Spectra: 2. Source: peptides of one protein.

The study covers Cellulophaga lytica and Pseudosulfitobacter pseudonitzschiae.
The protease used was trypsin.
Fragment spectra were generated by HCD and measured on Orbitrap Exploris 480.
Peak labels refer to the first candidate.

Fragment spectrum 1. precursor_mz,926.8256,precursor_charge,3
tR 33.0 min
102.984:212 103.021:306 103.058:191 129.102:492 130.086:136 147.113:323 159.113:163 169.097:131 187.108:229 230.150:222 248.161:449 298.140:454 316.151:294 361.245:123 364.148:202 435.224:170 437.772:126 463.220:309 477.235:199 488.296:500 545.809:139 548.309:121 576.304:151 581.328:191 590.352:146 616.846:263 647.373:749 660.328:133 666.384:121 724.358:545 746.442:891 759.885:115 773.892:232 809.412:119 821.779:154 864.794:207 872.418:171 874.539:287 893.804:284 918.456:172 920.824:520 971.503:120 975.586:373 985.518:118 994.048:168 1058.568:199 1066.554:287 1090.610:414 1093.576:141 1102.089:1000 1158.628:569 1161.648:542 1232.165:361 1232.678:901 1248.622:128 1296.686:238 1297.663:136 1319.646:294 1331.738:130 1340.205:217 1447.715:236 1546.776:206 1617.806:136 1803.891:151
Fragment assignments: [(147.113, "y1"), (248.161, "y2"), (361.245, "y3"), (590.352, "y6"), (647.373, "y7"), (746.442, "y8"), (874.539, "y9"), (437.772, "y9(2+)"), (975.586, "y10"), (488.296, "y10(2+)"), (1090.610, "y11"), (545.809, "y11(2+)"), (1161.648, "y12"), (581.328, "y12(2+)"), (1232.678, "y13"), (616.846, "y13(2+)"), (666.384, "y14(2+)"), (994.048, "y19(2+)"), (1058.568, "y20(2+)"), (1102.089, "y21(2+)"), (1158.628, "y22(2+)"), (1232.165, "y23(2+)"), (821.779, "y23(3+)"), (1296.686, "y24(2+)"), (864.794, "y24(3+)"), (1340.205, "y25(2+)"), (893.804, "y25(3+)"), (187.108, "b2"), (316.151, "b3"), (463.220, "b4"), (576.304, "b5"), (1319.646, "b11"), (660.328, "b11(2+)"), (1447.715, "b12"), (724.358, "b12(2+)"), (1546.776, "b13"), (773.892, "b13(2+)"), (1617.806, "b14"), (809.412, "b14(2+)"), (1803.891, "b16"), (1066.554, "b19(2+)"), (129.102, "y1-H2O"), (130.086, "y1-NH3"), (230.150, "y2-H2O"), (1093.576, "y21-NH3(2+)"), (169.097, "b2-H2O"), (298.140, "b3-H2O"), (159.113, "a2"), (435.224, "a4"), (548.309, "a5"), (920.824, "parent-H2O(3+)"), (364.148, "SEF internal"), (477.235, "SEFL internal")]
Top candidate: VSEFLSEERLEQVAADTKVGGATLTK, probability 0.99

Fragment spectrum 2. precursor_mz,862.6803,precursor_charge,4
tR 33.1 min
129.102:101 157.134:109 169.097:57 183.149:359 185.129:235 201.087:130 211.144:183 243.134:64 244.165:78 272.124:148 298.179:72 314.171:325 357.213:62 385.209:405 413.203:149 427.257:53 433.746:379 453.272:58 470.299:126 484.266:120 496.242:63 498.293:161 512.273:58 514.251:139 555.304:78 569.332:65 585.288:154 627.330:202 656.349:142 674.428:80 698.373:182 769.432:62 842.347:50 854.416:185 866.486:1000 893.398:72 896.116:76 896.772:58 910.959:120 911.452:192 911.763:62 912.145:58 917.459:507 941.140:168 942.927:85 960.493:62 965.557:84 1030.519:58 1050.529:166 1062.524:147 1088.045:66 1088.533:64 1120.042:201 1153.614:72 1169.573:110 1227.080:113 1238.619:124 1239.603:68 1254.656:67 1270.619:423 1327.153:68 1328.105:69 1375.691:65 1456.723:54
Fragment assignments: [(484.266, "y4"), (555.304, "y5"), (656.349, "y6"), (769.432, "y7"), (866.486, "y8"), (433.746, "y8(2+)"), (965.557, "y9"), (1153.614, "y11"), (1254.656, "y12"), (1456.723, "y14"), (854.416, "y17(2+)"), (910.959, "y18(2+)"), (960.493, "y19(2+)"), (1062.524, "y21(2+)"), (1120.042, "y22(2+)"), (1169.573, "y23(2+)"), (1227.080, "y24(2+)"), (1327.153, "y26(2+)"), (917.459, "y27(3+)"), (941.140, "y28(3+)"), (1088.533, "y32(3+)"), (185.129, "b2"), (314.171, "b3"), (385.209, "b4"), (498.293, "b5"), (627.330, "b6"), (698.373, "b7"), (1030.519, "y21-CH4SO(2+)"), (157.134, "a2"), (357.213, "a4"), (470.299, "a5"), (169.097, "AP internal"), (183.149, "PI-CO internal"), (201.087, "AE internal"), (211.144, "PI internal"), (243.134, "LE internal"), (272.124, "AEA internal"), (298.179, "PIS internal"), (413.203, "PISD internal"), (512.273, "PISDV internal"), (911.452, "y18(2+) 13C")]
Top candidate: LAEALEAPISDVDGM[Oxidation]VIGGHSDTGMVPLTAHATR, probability 0.99

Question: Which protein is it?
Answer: Malate dehydrogenase (mdh, F0RGC3, Cellulophaga lytica).

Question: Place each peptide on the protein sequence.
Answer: LAEALEAPISDVDGMVIGGHSDTGMVPLTAHATR (156-189), VSEFLSEERLEQVAADTKVGGATLTK (194-219).

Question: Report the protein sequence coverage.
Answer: 60 of 308 residues; coverage 19%.